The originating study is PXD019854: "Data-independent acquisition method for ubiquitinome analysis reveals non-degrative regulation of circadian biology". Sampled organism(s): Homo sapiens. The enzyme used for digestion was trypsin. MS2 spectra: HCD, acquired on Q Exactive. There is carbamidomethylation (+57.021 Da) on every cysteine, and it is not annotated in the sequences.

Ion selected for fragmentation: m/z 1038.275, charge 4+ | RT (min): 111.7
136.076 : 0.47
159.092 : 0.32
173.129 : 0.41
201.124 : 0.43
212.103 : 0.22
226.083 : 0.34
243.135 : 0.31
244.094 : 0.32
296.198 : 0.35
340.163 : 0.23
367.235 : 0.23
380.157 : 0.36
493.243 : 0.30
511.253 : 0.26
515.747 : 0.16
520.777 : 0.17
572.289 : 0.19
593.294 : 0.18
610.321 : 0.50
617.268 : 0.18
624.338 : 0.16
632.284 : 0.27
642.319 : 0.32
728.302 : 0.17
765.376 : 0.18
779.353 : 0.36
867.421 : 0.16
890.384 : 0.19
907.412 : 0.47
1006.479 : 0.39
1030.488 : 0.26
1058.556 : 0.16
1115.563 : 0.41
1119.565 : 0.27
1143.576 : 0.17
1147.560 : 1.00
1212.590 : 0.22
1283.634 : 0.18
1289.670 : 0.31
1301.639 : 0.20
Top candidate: ENPGLVEQYLSAILSLEPNQNYAGM[+15.9949]LGLLVQFCTSHK, 90%
Modifications: oxidation on M25
Chemical formula: C184H289N47O58S2
Monoisotopic mass: 4149.0551 Da
Intensity explained: 84%
Cleavages seen: 14 of 36
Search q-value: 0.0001
Source protein: Stalled ribosome sensor GCN1 (GCN1, Q92616)
Protein positions: 175-211
Organism: Homo sapiens
Fragment matches: 632.284 (y5), 779.353 (y6), 907.412 (y7), 1006.479 (y8), 1119.565 (y9), 1289.670 (y11), 1147.560 (y20 2+), 765.376 (y20 3+), 244.094 (b2), 511.253 (b5), 610.321 (b6), 867.421 (b8), 1030.488 (b9), 1143.576 (b10), 1301.639 (b12), 890.384 (y7-NH3), 1115.563 (y20-CH4SO 2+), 226.083 (b2-H2O), 380.157 (b4-H2O), 493.243 (b5-H2O), 593.294 (b6-NH3), 1212.590 (b11-H2O), 1283.634 (b12-H2O), 173.129 (int LS-CO), 201.124 (int LS), 212.103 (int NP), 243.135 (int LE), 340.163 (int PNQ), 367.235 (int PGLV), 617.268 (int PNQNY), 624.338 (int PGLVEQ), 136.076 (imm(Y))